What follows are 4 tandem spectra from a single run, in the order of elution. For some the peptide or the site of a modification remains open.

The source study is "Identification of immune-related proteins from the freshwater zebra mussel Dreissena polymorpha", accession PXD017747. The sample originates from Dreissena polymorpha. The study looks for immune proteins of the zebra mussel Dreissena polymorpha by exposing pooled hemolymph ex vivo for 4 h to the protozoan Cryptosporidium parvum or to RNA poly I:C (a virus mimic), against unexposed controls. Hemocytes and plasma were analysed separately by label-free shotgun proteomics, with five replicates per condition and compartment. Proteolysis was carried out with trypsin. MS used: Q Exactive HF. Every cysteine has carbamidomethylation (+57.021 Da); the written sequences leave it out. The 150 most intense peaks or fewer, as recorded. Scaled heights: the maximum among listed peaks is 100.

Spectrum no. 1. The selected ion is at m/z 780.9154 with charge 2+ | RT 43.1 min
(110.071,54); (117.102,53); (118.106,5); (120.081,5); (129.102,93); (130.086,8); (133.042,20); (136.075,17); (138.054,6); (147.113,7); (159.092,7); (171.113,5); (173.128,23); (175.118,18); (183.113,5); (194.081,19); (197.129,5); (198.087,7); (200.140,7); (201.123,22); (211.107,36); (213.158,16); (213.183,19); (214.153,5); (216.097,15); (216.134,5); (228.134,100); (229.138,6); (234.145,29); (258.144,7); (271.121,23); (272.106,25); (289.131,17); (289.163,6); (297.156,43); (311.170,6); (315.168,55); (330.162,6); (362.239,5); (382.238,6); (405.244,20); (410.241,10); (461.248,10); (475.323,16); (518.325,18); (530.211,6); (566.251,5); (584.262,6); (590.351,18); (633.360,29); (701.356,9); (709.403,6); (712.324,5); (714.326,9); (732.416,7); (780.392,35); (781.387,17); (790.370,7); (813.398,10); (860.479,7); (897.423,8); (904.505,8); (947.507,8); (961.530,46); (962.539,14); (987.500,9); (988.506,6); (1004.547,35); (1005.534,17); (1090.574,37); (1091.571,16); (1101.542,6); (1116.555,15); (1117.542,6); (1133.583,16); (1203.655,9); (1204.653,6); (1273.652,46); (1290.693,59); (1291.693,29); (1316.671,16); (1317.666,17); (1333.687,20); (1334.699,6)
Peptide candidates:
- VQSLEGTQADLK[Carbamyl]TK, 40%
Assigned peaks: y1-H2O 129.102, y1-NH3 130.086, y1 147.113, a2 200.140, b2-NH3 211.107, b2 228.134, b2 M+1 229.138, b3-H2O 297.156, b3 315.168, b4-H2O 410.241, b9-NH3 897.423, y8 947.507, y9-NH3 987.500, y9-NH3 M+1 988.506, y9 1004.547, y10-NH3 1116.555, y10 1133.583, y12-NH3 1316.671, y12-NH3 M+1 1317.666, y12 1333.687, y12 M+1 1334.699

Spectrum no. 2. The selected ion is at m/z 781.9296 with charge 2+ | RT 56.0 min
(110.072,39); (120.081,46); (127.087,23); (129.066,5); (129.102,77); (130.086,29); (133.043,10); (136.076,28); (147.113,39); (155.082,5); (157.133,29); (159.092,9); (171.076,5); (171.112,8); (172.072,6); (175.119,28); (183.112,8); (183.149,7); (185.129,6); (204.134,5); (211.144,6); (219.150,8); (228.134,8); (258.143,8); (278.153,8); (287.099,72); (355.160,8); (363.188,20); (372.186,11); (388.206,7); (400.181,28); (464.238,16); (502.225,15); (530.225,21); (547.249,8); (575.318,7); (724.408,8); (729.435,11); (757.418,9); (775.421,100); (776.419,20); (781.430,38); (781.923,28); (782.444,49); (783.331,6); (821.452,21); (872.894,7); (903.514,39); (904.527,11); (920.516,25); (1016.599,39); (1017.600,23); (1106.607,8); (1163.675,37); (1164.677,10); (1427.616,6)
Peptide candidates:
- N[Deamidated]GNLFLKPTLTSEK, 70%
- NGN[Deamidated]LFLKPTLTSEK, 30%
Organism: Dreissena polymorpha
Assigned peaks (top candidate): immonium F 120.081, y1-H2O 129.102, y1-NH3 130.086, y1 147.113, int GN 172.072, int NL 228.134, y2-H2O 258.143, b3 287.099, y3 363.188, a4 372.186, b4 400.181, y4 464.238, b5-NH3 530.225, b5 547.249, y13++ 724.408, y7-H2O 757.418, y7 775.421, y7 M+1 776.419, prec++ 781.923, y8 903.514, y9 1016.599, y9 M+1 1017.600, y10 1163.675, y10 M+1 1164.677

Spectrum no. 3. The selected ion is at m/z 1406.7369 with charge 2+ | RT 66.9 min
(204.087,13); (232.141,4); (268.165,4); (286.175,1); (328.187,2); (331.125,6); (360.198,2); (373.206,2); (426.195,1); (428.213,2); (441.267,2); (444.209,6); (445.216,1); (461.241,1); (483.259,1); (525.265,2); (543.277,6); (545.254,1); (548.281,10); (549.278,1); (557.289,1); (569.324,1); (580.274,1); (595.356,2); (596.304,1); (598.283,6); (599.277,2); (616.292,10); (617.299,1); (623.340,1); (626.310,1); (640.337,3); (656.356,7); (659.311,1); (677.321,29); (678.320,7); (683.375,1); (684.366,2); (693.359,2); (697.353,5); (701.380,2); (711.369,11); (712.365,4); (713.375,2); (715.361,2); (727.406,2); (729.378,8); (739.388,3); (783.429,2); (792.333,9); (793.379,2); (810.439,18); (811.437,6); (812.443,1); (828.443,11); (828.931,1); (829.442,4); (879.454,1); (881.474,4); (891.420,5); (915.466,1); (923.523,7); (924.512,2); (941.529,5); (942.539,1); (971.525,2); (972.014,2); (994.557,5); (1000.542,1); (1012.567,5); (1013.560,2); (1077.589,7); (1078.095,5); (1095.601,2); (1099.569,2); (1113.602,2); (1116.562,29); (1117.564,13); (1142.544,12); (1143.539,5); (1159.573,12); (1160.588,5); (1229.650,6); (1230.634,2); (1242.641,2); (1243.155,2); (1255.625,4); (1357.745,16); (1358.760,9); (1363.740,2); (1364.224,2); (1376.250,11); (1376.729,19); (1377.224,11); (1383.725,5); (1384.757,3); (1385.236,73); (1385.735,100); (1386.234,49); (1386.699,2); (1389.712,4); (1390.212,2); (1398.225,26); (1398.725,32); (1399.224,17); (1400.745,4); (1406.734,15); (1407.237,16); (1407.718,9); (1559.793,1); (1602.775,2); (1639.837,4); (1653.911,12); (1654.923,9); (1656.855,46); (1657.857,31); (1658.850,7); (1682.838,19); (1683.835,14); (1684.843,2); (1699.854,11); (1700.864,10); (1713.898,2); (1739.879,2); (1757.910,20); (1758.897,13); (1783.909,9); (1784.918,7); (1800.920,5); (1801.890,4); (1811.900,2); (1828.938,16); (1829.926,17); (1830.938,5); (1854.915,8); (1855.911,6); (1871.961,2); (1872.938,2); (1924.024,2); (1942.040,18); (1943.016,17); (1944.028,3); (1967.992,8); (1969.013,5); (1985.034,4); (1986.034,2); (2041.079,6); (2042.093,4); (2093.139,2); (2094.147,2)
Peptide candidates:
- ATISQDLVLATPSDKLPK[Carbamyl]VDESTQGR, 50%
- ATISQDLVLATPSDK[Carbamyl]LPKVDESTQGR, 35%
Organism: Dreissena polymorpha
Assigned peaks (top candidate): y2 232.141, b3-H2O 268.165, b3 286.175, int DLV 328.187, int SQD 331.125, y3 360.198, b4 373.206, int PSDK 428.213, int ISQD 444.209, int ISQD M+1 445.216, y4 461.241, b5-H2O 483.259, y5 548.281, b6-H2O 598.283, b6-NH3 599.277, b6 616.292, b6 M+1 617.299, y6-H2O 659.311, y6 677.321, y6 M+1 678.320, a7 701.380, b7-H2O 711.369, b7 729.378, y7 792.333, y14-NH3++ 793.379, b8-H2O 810.439, b8-H2O M+1 811.437, b8-H2O M+2 812.443, b8 828.443, b8 M+1 829.442, y8 891.420, b9-H2O 923.523, b9-NH3 924.512, b9 941.529, b9 M+1 942.539, b10-H2O 994.557, b10 1012.567, b11-H2O 1095.601, b11 1113.602, y10-NH3 1142.544, y10-NH3 M+1 1143.539, y10 1159.573, y11-NH3 1255.625, y12-NH3 1383.725, prec-NH3++ 1398.225, prec-NH3++ M+1 1398.725, prec-NH3++ M+2 1399.224, y12 1400.745, prec++ 1406.734, prec++ M+1 1407.237, b16 1653.911, b16 M+1 1654.923, y15-NH3 1682.838, y15-NH3 M+1 1683.835, y15-NH3 M+2 1684.843, y15 1699.854, y15 M+1 1700.864, y16-NH3 1783.909, y16-NH3 M+1 1784.918, y16 1800.920, y17-NH3 1854.915, y17-NH3 M+1 1855.911, y17 1871.961, y18-NH3 1967.992, y18 1985.034, y18 M+1 1986.034

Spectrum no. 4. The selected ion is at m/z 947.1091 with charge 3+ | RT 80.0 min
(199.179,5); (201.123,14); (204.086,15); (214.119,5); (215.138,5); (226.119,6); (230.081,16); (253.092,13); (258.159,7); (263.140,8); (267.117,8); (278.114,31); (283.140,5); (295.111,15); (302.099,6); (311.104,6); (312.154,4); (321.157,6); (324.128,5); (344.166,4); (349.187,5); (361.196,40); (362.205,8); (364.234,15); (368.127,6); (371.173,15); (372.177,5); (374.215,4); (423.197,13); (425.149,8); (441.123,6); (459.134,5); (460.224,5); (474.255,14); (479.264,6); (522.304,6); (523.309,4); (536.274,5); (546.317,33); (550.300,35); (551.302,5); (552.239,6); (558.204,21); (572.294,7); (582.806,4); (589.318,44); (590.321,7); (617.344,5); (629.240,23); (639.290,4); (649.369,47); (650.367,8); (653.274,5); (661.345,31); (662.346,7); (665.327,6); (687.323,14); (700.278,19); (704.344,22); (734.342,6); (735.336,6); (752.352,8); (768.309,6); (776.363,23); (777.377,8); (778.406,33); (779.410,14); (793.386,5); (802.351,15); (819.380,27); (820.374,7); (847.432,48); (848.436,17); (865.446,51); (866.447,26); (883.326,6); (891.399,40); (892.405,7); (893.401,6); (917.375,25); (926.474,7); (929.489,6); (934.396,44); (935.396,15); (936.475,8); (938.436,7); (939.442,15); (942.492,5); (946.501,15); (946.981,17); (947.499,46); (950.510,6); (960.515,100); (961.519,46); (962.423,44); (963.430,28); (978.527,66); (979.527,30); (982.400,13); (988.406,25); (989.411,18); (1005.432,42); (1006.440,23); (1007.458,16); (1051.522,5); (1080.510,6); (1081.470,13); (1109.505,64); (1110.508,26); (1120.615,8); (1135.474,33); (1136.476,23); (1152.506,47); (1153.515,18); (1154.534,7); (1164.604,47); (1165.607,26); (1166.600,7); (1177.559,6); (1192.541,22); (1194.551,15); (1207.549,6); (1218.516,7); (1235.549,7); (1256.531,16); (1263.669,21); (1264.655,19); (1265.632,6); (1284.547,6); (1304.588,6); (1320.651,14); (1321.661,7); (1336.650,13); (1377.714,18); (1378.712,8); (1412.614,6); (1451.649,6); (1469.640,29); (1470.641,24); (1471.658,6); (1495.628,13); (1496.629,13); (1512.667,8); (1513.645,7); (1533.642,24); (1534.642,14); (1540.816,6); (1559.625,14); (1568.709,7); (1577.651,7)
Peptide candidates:
- ILHDAVESLWVGGYM[Oxidation]FADDDGK[Carbamyl]WR, 90%
Chemical formula: C128H183N33O39S | Intensity explained: 55% | Organism: Dreissena polymorpha
Assigned peaks: a2 199.179, int SL 201.123, int VGG 214.119, int HD 253.092, int M[Oxidation]F-CO 267.117, int GGY 278.114, int M[Oxidation]F 295.111, int ADD 302.099, int YM[Oxidation] 311.104, int HDA 324.128, y2-NH3 344.166, y2 361.196, b3 364.234, int GYM[Oxidation] 368.127, int HDAV 423.197, int GGYM[Oxidation] 425.149, b4 479.264, a5 522.304, a5 M+1 523.309, b5 550.300, b5 M+1 551.302, y4-NH3 572.294, b10++ 582.806, y4 589.318, y4 M+1 590.321, b6 649.369, b6 M+1 650.367, y5-NH3 687.323, y5 704.344, b7 778.406, b7 M+1 779.410, y6-NH3 802.351, y6 819.380, b8-H2O 847.432, b8-H2O M+1 848.436, b8 865.446, b8 M+1 866.447, y7-NH3 917.375, y7 934.396, y7 M+1 935.396, b9-H2O 960.515, b9-H2O M+1 961.519, b9 978.527, b9 M+1 979.527, y8-NH3 988.406, y8-NH3 M+1 989.411, y8 1005.432, y8 M+1 1006.440, y9-NH3 1135.474, y9-NH3 M+1 1136.476, y9 1152.506, y9 M+1 1153.515, b21++ 1154.534, b10 1164.604, b10 M+1 1165.607, b10 M+2 1166.600, y10-CH4SO 1235.549, b11 1263.669, b13 1377.714, b13 M+1 1378.712, y13-NH3 1559.625